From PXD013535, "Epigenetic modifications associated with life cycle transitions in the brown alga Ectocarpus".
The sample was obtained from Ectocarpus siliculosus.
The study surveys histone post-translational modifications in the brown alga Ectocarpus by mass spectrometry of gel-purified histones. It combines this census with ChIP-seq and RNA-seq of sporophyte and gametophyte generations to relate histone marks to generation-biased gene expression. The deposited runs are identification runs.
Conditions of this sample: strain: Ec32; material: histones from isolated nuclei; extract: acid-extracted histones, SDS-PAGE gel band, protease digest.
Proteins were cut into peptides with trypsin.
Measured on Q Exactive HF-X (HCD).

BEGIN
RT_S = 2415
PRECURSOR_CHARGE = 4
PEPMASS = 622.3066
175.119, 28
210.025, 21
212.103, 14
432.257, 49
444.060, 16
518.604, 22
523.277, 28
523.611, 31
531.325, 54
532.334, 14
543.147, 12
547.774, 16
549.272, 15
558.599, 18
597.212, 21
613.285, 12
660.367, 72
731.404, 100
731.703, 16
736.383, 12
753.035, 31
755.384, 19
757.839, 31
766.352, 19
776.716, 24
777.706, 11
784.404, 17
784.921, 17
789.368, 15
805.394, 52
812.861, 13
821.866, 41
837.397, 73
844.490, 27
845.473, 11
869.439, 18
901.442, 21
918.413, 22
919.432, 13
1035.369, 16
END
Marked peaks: 175.119 -> y(1), 432.257 -> y(4), 531.325 -> y(5), 660.367 -> y(6), 731.404 -> y(7), 844.490 -> y(8), 547.774 -> b(10)^2, 757.839 -> b(14)^2, 821.866 -> b(15)^2, 812.861 -> b(15)-H2O^2
Call: KAVLHQAC[+57.0215]EGM[+15.9949]TGDQLAEVSVAR (90%)
Formula: C102H172N32O36S2
Theoretical neutral mass: 2485.2053 Da
Intensity explained: 41%
Backbone bonds with an ion: 8 of 22
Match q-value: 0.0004
Taxon: Ectocarpus siliculosus
Order not fixed by the main ion series: K1-G10, M11-D14, S20-A22